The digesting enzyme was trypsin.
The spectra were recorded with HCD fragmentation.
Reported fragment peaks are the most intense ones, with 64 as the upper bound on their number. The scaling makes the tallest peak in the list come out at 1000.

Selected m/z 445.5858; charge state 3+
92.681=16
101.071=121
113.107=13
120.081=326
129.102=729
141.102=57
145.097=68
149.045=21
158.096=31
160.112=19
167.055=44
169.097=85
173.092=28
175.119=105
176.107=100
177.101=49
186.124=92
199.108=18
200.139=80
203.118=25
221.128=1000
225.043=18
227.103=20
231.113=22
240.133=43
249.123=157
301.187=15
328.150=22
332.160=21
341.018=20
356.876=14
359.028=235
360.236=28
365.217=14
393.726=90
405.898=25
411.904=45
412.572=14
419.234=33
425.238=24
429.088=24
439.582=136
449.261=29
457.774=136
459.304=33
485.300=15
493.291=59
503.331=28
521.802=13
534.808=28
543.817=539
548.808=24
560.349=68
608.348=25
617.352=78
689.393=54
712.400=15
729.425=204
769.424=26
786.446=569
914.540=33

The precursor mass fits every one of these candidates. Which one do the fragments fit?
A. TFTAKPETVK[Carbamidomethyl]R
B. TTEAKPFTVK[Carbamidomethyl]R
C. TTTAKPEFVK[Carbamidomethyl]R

Select A (TFTAKPETVK[Carbamidomethyl]R).

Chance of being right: 90%
Peak identities: 120.081 is immonium F | 145.097 is int. TA-CO | 173.092 is int. TA | 175.119 is y1 | 199.108 is int. PE-CO | 200.139 is int. AK | 221.128 is a2 | 227.103 is int. PE | 231.113 is b2-H2O | 249.123 is b2 | 301.187 is int. TAK | 328.150 is int. PET | 332.160 is b3-H2O | 360.236 is y2 | 393.726 is y6²⁺ | 411.904 is y10³⁺ | 439.582 is precursor-H2O³⁺ | 449.261 is y7-NH3²⁺ | 457.774 is y7²⁺ | 459.304 is y3 | 493.291 is y8²⁺ | 534.808 is y9-H2O²⁺ | 543.817 is y9²⁺ | 560.349 is y4 | 608.348 is y10-H2O²⁺ | 617.352 is y10²⁺ | 689.393 is y5 | 769.424 is y6-NH3 | 786.446 is y6 | 914.540 is y7